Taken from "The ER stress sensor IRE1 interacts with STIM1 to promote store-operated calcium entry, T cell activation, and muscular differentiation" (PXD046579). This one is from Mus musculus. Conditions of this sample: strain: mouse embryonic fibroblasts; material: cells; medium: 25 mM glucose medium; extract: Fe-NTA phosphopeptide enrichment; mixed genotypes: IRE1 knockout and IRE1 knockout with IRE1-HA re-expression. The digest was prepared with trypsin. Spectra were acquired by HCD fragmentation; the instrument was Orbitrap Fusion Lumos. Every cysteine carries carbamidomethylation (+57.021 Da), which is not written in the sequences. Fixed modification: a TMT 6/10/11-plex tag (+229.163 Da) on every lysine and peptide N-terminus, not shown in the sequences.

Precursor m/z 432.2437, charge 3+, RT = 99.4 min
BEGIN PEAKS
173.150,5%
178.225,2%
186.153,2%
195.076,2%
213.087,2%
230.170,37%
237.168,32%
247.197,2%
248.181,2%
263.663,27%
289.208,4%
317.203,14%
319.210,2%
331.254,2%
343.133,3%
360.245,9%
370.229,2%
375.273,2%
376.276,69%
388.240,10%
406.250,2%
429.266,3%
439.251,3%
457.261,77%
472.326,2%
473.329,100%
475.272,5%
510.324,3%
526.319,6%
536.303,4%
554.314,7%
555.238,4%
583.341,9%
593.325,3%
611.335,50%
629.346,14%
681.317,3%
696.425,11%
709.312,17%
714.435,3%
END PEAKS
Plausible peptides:
1. SAS(+79.97)PGLPK (confident, 99%)
Chemical formula: C49[13C]8H98N11[15N]2O18P | Theoretical neutral mass: 1293.7099 Da | Backbone bonds with an ion: 6 of 7 | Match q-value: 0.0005 | Observed mass: 1293.709 Da
Matched peaks:
230.170 tag ion
237.168 y2++
289.208 a1
317.203 b1
360.245 a2
370.229 b2-H2O
376.276 y1
388.240 b2
457.261 b3-H3PO4
473.329 y2
554.314 b4-H3PO4
555.238 b3
611.335 b5-H3PO4
681.317 a5
709.312 b5